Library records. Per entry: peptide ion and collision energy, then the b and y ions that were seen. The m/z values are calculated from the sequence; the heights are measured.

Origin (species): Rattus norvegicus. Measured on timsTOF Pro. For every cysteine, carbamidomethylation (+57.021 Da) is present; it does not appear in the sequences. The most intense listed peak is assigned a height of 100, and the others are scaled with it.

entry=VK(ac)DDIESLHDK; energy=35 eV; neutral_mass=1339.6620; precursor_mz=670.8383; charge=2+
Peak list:
262.140   82 y2, 270.181   84 b2, 385.208   81 b3, 399.199   44 y3, 500.235   87 b4, 512.283   86 y4, 599.315   49 y5, 613.319   37 b5,
728.357   99 y6, 742.362   91 b6, 829.394   64 b7, 841.441   92 y7, 942.478   43 b8, 956.468   96 y8, 1071.495   100 y9, 1079.537   11 b9,
1194.564   45 b10, 1241.601   70 y10

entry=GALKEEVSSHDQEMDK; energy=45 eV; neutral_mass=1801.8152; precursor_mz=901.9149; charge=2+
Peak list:
262.140   100 y2, 370.245   22 b4, 499.287   79 b5, 628.330   44 b6, 650.281   47 y5, 727.398   47 b7, 765.308   15 y6, 814.430   62 b8,
901.463   54 b9, 902.367   48 y7, 989.399   58 y8, 1076.431   73 y9, 1175.500   30 y10, 1281.607   31 b12, 1304.542   16 y11, 1410.650   33 b13,
1433.585   32 y12

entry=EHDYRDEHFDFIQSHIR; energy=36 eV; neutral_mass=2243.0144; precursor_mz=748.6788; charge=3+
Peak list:
267.109   33 b2, 450.756   85 y7^2, 541.718   62 b8^2, 581.804   61 y9^2, 640.353   57 y5, 650.333   64 y10^2, 672.766   79 b10^2, 714.855   73 y11^2,
746.300   74 b11^2, 753.437   53 y6, 802.842   10 b12^2, 816.327   62 b6, 866.871   75 b13^2, 900.505   21 y7, 931.950   65 y14^2, 989.464   100 y15^2,
1015.532   65 y8, 1082.429   47 b8, 1162.600   11 y9

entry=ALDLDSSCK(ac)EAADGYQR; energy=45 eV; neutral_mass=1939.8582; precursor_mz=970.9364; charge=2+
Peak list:
300.155   37 b3, 303.178   36 y2, 413.239   32 b4, 466.241   19 y3, 523.262   76 y4, 528.266   58 b5, 615.298   100 b6, 638.289   61 y5,
702.330   34 b7, 709.326   37 y6, 780.363   58 y7, 862.361   52 b8, 909.406   51 y8, 1032.467   22 b9, 1079.512   38 y9, 1161.509   22 b10,
1232.546   11 b11, 1239.542   18 y10, 1303.583   26 b12, 1326.574   23 y11, 1413.606   22 y12, 1418.610   26 b13, 1528.633   25 y13, 1638.695   5 b15

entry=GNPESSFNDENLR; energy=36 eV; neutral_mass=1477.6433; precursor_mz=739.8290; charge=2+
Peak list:
269.124   64 b3, 402.246   58 y3, 485.199   41 b5, 531.289   100 y4, 572.231   38 b6, 646.315   7 y5, 719.299   38 b7, 760.358   24 y6,
907.427   55 y7, 994.459   33 y8, 1081.491   78 y9, 1191.455   17 b11, 1210.533   46 y10

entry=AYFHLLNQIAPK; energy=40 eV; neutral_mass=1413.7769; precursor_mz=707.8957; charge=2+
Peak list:
235.108   14 b2, 244.166   75 y2, 315.203   87 y3, 382.176   14 b3, 428.287   24 y4, 519.235   80 b4, 556.345   9 y5, 632.319   72 b5,
670.388   34 y6, 745.403   64 b6, 783.472   100 y7, 859.446   47 b7, 896.556   89 y8, 987.505   53 b8, 1033.615   62 y9, 1100.589   16 b9,
1171.626   32 b10, 1180.684   2 y10

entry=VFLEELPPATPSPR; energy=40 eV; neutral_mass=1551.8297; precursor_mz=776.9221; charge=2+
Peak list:
247.144   12 b2, 272.172   3 y2, 360.228   15 b3, 456.257   15 y4, 489.271   14 b4, 557.304   5 y5, 618.313   12 b5, 628.341   4 y6,
725.394   6 y7, 731.397   8 b6, 822.447   100 y8, 828.450   8 b7, 925.503   9 b8, 935.531   4 y9, 1064.573   8 y10, 1193.616   6 y11,
1194.641   7 b11, 1306.700   5 y12

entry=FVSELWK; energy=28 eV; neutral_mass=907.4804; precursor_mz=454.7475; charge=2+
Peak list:
247.144   24 b2, 333.192   30 y2, 446.276   20 y3, 575.319   12 y4, 662.351   100 y5, 761.419   37 y6, 762.382   16 b6

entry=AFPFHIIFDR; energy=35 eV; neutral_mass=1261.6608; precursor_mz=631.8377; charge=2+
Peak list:
437.214   44 y3, 550.298   100 y4, 663.382   79 y5, 800.441   33 y6, 947.510   45 y7, 1044.562   25 y8